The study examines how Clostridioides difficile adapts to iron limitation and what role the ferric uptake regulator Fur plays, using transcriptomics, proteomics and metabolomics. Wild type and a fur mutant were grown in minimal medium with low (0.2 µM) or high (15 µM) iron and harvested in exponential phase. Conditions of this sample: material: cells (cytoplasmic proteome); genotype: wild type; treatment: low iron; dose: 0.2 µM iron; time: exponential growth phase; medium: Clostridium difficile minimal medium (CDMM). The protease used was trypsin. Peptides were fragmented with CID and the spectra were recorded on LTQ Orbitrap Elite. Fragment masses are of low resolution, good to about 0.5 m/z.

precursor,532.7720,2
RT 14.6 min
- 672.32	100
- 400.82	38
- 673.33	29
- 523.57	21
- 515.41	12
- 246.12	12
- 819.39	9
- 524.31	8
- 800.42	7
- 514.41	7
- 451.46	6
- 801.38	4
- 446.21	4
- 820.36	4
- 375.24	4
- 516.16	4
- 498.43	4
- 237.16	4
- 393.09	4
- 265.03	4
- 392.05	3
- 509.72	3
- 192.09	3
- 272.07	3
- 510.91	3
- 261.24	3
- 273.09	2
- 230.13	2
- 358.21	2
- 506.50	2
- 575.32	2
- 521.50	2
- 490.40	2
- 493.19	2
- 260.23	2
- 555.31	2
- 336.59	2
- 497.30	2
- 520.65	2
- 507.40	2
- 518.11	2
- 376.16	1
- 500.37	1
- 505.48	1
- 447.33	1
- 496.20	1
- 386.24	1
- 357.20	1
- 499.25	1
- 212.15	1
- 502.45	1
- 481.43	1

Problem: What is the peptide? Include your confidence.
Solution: YTKPEAEAR (near certain, 99%)

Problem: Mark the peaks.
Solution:
246.12  y2
446.21  y4
575.32  y5
672.32  y6
800.42  y7
400.82  y7++
265.03  b2
393.09  b3
819.39  b7
358.21  y3-NH3
237.16  a2
523.57  parent-H2O++
447.33  y4 isotope
820.36  b7 isotope

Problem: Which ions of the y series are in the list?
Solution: y2, y4, y5, y6 and y7.